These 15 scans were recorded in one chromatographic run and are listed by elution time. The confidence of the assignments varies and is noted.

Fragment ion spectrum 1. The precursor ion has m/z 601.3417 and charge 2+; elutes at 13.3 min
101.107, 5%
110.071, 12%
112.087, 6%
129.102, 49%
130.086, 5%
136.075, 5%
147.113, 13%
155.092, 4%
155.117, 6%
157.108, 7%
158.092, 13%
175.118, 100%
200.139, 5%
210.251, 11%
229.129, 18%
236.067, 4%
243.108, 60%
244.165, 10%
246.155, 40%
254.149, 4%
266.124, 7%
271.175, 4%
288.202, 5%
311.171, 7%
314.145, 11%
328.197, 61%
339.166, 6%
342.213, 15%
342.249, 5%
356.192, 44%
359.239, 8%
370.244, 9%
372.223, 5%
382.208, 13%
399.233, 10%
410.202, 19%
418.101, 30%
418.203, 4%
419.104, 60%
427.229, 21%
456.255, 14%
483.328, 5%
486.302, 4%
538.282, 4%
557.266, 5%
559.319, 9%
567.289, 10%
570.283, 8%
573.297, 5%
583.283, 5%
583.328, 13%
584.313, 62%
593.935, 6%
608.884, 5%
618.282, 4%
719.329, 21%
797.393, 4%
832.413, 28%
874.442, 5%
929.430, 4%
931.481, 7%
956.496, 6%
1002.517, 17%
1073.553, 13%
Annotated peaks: {"a1": 101.107, "y1-H2O": 129.102, "y1-NH3": 130.086, "y1": 147.113, "b2": 200.139, "b3-NH3": 254.149, "b3": 271.175, "b4-NH3": 311.171, "b4": 328.197, "y8": 931.481, "y9": 1002.517, "y10": 1073.553}
Candidate peptides:
1. KAAGNLQQPFK (30%)

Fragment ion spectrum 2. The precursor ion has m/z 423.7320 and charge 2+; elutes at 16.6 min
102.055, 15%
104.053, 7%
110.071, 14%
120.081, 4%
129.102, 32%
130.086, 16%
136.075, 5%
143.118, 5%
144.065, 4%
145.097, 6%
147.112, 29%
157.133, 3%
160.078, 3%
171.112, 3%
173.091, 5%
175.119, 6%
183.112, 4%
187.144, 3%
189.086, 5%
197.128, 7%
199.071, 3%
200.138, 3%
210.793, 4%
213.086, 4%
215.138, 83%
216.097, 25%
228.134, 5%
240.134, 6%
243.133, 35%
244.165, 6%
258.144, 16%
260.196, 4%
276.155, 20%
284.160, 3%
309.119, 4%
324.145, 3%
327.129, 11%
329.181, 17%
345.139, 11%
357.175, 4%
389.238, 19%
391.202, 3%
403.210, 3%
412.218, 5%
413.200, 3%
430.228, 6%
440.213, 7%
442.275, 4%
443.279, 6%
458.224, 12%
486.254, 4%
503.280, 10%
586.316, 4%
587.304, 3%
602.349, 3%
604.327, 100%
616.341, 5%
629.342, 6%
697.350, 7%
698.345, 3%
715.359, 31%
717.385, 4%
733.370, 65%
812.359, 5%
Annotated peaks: {"imm E": 102.055, "y1-H2O": 129.102, "y1-NH3": 130.086, "y1": 147.112, "internal-NL-CO": 200.138, "a2": 215.138, "internal-TN": 216.097, "internal-NL": 228.134, "b2": 243.133, "y2-H2O": 258.144, "y2": 276.155, "internal-ETN-H2O": 327.129, "internal-TNL": 329.181, "internal-ETN": 345.139, "internal-NLE": 357.175, "y3": 389.238, "a4": 430.228, "b4-H2O": 440.213, "b4": 458.224, "y4-NH3": 486.254, "y4": 503.280, "y5-H2O": 586.316, "y5-NH3": 587.304, "y5": 604.327, "y6-H2O": 715.359, "y6": 733.370}
Candidate peptides:
1. LETNLEK (65%)
2. IETNLEK (30%)
Mass alone cannot separate the I and L versions.

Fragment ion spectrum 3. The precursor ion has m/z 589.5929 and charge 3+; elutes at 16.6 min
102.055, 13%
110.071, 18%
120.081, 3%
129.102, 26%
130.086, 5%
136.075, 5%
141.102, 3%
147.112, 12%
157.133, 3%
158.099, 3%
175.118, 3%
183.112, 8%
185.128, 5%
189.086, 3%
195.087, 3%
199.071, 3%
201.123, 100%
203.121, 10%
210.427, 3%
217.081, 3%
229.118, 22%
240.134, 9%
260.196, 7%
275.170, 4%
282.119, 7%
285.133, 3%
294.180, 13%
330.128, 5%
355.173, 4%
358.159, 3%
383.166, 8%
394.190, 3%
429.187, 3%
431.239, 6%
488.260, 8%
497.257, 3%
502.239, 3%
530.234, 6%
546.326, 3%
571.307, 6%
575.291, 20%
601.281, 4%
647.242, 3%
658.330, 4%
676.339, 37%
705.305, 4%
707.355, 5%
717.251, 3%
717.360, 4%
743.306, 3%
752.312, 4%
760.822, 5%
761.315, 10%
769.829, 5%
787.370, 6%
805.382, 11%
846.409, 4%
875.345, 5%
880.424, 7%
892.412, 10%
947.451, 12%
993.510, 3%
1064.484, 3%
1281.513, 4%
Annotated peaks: none
Candidate peptides: no reliable match

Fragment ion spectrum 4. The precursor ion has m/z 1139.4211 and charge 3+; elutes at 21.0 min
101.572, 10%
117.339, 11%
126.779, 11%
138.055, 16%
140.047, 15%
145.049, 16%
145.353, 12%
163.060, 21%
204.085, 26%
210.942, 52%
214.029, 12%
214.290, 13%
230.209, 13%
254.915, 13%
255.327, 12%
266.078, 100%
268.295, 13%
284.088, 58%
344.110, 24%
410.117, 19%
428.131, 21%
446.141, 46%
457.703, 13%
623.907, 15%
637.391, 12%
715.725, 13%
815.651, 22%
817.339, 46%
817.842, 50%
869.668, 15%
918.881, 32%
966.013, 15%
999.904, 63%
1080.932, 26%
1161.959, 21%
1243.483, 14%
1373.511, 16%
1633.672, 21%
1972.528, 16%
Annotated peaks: none
Candidate peptides: unassigned

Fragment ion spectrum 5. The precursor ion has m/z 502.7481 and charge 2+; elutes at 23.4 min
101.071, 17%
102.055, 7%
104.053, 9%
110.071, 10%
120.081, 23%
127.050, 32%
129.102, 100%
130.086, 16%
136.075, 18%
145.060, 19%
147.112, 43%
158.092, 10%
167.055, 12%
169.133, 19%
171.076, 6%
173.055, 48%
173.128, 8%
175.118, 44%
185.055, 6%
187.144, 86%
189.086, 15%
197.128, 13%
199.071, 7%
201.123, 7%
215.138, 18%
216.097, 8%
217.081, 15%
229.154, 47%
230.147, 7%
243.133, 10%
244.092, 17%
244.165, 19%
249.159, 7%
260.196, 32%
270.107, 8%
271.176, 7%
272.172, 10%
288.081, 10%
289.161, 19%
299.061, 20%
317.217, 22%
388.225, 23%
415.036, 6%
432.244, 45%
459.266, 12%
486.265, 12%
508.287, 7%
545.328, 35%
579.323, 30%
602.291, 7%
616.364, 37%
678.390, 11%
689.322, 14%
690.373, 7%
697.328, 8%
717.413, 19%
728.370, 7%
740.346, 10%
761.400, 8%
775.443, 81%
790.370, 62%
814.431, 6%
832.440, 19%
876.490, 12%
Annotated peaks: {"imm E": 102.055, "y1-H2O": 129.102, "y1-NH3": 130.086, "a2": 145.060, "y1": 147.112, "b2": 173.055, "a3": 216.097, "b3": 244.092, "y2": 260.196, "y7": 761.400, "y8-H2O": 814.431, "y8": 832.440}
Candidate peptides:
1. DGAASEVDIK (80%)

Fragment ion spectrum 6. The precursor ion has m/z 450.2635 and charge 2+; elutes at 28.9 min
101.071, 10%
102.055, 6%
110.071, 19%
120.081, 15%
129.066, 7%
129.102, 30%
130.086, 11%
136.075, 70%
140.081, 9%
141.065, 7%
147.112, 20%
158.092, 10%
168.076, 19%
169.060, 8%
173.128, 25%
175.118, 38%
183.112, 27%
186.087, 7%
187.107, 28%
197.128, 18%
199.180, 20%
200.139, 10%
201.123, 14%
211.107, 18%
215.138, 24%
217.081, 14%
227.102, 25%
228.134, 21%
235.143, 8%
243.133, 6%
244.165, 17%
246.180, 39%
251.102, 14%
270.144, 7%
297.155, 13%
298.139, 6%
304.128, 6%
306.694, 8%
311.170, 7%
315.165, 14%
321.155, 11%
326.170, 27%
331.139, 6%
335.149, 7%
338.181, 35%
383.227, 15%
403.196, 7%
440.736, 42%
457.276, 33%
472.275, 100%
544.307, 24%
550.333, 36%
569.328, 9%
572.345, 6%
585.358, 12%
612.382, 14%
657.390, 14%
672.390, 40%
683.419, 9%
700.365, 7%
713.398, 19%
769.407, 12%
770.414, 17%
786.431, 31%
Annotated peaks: {"a1": 102.055, "y1-H2O": 129.102, "y1-NH3": 130.086, "y1": 147.112, "a2": 215.138, "b2": 243.133, "y2": 246.180, "y4": 457.276, "y5": 544.307, "y6": 657.390}
Candidate peptides:
1. ELLSPNVK (80%)

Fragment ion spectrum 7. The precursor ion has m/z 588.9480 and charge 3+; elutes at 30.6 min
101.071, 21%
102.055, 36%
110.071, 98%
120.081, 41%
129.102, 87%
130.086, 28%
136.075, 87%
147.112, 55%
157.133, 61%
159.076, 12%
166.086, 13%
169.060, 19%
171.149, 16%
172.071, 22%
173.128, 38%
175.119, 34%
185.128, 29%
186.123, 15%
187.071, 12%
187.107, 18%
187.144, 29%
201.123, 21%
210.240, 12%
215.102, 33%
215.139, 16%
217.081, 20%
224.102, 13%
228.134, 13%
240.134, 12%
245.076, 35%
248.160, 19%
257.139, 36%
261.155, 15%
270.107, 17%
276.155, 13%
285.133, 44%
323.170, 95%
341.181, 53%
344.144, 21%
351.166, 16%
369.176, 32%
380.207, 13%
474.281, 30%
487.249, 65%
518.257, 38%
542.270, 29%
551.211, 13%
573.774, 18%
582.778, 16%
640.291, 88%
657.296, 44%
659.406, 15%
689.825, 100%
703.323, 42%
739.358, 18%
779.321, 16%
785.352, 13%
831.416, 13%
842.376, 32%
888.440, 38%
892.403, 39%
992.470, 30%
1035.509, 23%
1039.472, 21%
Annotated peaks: none
Candidate peptides: no peptide assigned

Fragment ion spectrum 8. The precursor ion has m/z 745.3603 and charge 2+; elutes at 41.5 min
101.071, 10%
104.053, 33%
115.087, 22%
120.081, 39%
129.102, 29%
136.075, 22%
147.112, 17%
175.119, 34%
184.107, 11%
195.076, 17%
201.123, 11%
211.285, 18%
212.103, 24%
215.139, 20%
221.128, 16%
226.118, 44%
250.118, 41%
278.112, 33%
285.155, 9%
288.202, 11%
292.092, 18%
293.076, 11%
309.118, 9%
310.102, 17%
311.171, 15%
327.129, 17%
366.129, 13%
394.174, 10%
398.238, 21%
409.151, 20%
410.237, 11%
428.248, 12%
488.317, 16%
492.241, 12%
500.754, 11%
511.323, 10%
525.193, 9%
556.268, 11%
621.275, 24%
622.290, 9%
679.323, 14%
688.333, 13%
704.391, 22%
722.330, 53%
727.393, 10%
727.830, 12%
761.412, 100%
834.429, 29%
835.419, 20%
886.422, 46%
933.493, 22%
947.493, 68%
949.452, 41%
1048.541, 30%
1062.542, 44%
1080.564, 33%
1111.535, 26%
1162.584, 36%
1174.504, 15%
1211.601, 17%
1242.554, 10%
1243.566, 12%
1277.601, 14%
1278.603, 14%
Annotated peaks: none
Candidate peptides: no reliable match

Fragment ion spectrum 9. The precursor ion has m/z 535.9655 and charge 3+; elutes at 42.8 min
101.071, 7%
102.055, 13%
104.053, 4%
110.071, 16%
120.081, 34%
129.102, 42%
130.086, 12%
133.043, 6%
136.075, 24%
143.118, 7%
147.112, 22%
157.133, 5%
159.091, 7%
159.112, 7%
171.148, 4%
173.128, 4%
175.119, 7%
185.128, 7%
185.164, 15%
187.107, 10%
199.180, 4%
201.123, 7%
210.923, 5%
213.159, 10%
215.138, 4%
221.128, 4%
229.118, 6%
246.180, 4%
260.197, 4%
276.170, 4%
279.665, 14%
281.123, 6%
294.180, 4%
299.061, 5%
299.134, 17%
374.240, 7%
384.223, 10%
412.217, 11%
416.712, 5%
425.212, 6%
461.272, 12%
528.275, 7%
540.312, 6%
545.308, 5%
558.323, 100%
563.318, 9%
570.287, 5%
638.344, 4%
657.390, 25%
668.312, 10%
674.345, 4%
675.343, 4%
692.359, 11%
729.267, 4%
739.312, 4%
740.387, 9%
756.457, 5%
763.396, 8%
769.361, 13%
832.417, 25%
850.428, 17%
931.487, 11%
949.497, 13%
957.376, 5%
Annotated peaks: none
Candidate peptides: no reliable match

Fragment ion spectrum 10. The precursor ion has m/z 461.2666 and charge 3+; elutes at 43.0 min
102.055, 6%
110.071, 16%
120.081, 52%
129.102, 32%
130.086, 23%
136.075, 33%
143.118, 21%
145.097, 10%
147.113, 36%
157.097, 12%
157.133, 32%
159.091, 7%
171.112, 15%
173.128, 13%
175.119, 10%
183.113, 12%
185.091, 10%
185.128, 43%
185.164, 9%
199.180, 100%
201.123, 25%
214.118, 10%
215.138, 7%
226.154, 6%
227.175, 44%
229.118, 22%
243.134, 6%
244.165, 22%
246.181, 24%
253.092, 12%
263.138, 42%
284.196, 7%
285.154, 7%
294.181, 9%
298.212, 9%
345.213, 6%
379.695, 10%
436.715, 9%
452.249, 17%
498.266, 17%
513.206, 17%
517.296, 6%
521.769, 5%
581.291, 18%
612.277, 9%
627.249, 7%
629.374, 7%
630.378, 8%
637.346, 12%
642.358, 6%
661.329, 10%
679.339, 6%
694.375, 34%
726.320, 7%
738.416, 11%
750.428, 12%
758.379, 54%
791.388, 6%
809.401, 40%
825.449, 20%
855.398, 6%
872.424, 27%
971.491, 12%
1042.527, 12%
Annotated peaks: none
Candidate peptides: not identified

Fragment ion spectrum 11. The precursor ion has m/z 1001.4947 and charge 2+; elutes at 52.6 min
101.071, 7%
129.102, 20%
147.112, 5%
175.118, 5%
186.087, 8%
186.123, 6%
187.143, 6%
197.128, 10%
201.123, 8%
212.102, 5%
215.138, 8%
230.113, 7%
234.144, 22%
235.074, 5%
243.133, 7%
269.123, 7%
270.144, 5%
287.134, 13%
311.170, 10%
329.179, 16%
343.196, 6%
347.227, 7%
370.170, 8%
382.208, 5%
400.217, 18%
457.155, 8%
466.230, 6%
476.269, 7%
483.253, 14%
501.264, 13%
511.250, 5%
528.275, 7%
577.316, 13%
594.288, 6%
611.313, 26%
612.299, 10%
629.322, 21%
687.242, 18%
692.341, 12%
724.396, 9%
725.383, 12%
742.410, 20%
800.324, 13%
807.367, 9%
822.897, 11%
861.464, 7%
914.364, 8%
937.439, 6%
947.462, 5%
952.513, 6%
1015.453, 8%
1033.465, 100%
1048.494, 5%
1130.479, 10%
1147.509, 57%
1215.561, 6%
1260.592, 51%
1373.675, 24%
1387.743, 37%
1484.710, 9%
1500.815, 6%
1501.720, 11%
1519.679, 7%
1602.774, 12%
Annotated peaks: {"imm Q": 101.071, "y1-H2O": 129.102, "y1": 147.112, "b3-H2O": 311.170, "b3": 329.179, "b4-H2O": 382.208, "b4": 400.217, "y9-H2O^2+": 528.275, "b7-H2O": 611.313, "b7-NH3": 612.299, "b7": 629.322, "y12": 1373.675, "b15": 1484.710, "y15": 1602.774}
Candidate peptides:
1. LQSAAASANDVEDLVEQNK (45%)

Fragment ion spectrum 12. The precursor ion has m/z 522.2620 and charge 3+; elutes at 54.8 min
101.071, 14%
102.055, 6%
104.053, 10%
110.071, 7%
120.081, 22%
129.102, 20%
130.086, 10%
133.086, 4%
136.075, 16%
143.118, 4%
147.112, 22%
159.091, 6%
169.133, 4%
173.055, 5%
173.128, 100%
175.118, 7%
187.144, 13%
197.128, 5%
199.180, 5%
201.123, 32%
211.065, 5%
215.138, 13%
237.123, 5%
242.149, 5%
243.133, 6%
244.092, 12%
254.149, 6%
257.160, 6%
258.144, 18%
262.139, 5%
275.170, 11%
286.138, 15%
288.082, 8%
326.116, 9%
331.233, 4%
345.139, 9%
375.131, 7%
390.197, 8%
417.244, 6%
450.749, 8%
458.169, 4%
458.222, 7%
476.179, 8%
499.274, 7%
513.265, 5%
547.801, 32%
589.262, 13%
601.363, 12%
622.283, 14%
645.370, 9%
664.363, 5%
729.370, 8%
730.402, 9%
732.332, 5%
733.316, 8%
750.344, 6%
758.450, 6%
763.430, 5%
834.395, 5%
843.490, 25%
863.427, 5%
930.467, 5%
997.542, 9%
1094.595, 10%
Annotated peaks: {"imm Q": 101.071, "imm M": 104.053, "y1-H2O": 129.102, "y1-NH3": 130.086, "y1": 147.112, "a2": 187.144, "b2-H2O": 197.128, "b2": 215.138, "y2-H2O": 257.160, "y2-NH3": 258.144, "y2": 275.170, "internal-TDQ": 345.139, "internal-DQM": 375.131, "y3": 390.197, "b4": 458.222, "internal-TDQM": 476.179, "b5": 589.262, "y5": 622.283, "y6-H2O": 732.332, "y6-NH3": 733.316, "y6": 750.344, "y7": 863.427}
Candidate peptides:
1. ITDQMLLQTMDQK (99%)
PTMs: none
Probable second peptide in the scan: SLGTLPPHVFAIADK, charge 3, m/z 522.63; its peaks: b2 201.123, y2 262.139, y6 664.363, y7 763.430, y9 997.542, y10 1094.595

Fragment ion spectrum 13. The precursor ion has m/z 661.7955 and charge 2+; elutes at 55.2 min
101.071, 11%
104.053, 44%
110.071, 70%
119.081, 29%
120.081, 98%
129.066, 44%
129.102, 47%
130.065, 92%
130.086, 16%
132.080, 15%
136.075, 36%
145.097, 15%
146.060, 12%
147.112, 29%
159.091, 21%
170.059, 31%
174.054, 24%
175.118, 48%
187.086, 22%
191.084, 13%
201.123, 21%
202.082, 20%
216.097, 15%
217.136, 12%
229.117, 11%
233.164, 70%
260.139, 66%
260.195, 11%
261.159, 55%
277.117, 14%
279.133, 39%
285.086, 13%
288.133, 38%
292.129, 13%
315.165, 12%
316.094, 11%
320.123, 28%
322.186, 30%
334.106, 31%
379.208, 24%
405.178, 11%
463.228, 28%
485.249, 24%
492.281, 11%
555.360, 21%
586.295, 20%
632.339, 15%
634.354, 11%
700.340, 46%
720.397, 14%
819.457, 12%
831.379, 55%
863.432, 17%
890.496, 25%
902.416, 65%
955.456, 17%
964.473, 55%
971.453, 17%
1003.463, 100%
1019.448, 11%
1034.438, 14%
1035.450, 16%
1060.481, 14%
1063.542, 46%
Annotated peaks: none
Candidate peptides: none found

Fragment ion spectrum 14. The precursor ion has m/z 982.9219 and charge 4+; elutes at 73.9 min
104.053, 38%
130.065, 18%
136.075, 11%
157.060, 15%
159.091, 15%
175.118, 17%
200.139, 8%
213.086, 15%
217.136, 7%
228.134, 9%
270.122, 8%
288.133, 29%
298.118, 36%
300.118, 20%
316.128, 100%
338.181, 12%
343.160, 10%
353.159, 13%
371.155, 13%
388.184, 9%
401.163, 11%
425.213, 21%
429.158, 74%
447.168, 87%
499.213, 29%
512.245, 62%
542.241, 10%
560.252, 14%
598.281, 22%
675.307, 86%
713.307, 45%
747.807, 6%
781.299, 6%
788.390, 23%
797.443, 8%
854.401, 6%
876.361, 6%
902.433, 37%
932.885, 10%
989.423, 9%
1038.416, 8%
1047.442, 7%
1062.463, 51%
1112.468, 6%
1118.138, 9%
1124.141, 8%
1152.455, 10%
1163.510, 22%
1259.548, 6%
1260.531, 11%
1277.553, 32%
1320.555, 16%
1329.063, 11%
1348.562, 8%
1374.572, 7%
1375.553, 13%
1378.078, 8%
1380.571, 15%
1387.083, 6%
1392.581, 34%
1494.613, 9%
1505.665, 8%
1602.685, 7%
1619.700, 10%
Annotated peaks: none
Candidate peptides: no reliable match

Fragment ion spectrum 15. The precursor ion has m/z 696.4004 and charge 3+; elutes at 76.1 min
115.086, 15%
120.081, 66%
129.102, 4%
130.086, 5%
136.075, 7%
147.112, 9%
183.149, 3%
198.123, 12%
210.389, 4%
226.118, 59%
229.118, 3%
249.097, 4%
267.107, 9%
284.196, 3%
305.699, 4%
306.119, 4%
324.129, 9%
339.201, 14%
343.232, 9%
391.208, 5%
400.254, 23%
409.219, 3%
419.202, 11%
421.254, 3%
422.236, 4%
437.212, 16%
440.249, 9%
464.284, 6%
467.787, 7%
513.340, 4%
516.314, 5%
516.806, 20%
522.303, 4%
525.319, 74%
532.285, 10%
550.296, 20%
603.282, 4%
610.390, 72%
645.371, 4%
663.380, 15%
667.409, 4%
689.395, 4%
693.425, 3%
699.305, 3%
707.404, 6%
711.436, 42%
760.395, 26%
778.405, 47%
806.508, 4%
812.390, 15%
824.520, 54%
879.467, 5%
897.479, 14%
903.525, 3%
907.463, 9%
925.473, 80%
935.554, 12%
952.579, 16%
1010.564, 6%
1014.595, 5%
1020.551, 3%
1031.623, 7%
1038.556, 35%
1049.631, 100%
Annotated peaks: none
Candidate peptides: not identified

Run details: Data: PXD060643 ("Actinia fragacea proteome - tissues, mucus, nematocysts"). The analysed material came from Actinia fragacea. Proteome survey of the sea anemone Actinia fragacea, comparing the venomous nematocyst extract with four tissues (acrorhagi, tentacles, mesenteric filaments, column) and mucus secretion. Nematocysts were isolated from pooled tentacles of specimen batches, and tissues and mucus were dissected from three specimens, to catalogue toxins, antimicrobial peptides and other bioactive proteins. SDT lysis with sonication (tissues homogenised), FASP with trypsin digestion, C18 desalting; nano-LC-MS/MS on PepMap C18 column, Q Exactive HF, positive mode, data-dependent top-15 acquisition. Sample details: material: nematocysts; extract: SDT buffer protein extract, trypsin digest. Enzymatic digestion was performed using trypsin. The peptides were measured on Q Exactive HF.